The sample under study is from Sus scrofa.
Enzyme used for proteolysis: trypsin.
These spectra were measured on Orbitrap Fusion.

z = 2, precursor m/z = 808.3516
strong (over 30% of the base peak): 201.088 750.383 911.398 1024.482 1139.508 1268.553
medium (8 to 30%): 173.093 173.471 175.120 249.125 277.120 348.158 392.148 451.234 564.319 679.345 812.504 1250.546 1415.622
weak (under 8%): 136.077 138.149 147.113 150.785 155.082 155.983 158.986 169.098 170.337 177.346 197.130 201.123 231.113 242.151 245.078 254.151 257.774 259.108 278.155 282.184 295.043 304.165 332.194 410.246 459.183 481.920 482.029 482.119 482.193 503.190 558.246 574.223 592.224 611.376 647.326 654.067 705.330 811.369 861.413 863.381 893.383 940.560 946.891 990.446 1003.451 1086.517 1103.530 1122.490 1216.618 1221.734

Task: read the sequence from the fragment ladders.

Taking the precursor at m/z 808.3516 with its charge of 2+, we get a neutral mass of 1614.689 Da.

The y series goes from the C-terminus, and its starting value is water plus a proton (19.018):
y1 175.120: +156.102 = R
y2 304.165: +129.045 = E
y3 451.234: +147.069 = F
y4 564.319: +113.085 = L/I
y5 679.345: +115.026 = D
y6 750.383: +71.038 = A
y7 911.398: +161.015 = C(+58.01)
y8 1024.482: +113.084 = L/I
y9 1139.508: +115.026 = D
y10 1268.553: +129.045 = E
y11 1415.622: +147.069 = F
Final y -> MH+: 200.07 = a gap, perhaps A + E

b series, N-terminal residue first, counted from a proton (1.007):
b2 201.088: +200.081 = a gap, perhaps A + E
b3 348.158: +147.070 = F
b5 592.224: +244.066 = a gap, perhaps D + E

Together the steps give <200.081>FEDLC[+58.0055]ADLFER, with each open stretch written as its mass. L is written for L/I.

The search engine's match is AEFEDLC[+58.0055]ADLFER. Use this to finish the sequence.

AE accounts for the 200.081 gap (calc. 200.080).
Whole peptide: calculated 1614.687 Da, measured 1614.689.

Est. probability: 99%
Annotation: y1 (175.120), y2 (304.165), y3 (451.234), y4 (564.319), y5 (679.345), y6 (750.383), y7 (911.398), y8 (1024.482), y9 (1139.508), y10 (1268.553), y11 (1415.622), b2 (201.088), b3 (348.158), b5 (592.224), y7-H2O (893.383), y9-NH3 (1122.490), y10-H2O (1250.546), b5-H2O (574.223), a2 (173.093), ED internal (245.078), EF-CO internal (249.125), EF-H2O internal (259.108), EF internal (277.120), FED internal (392.148)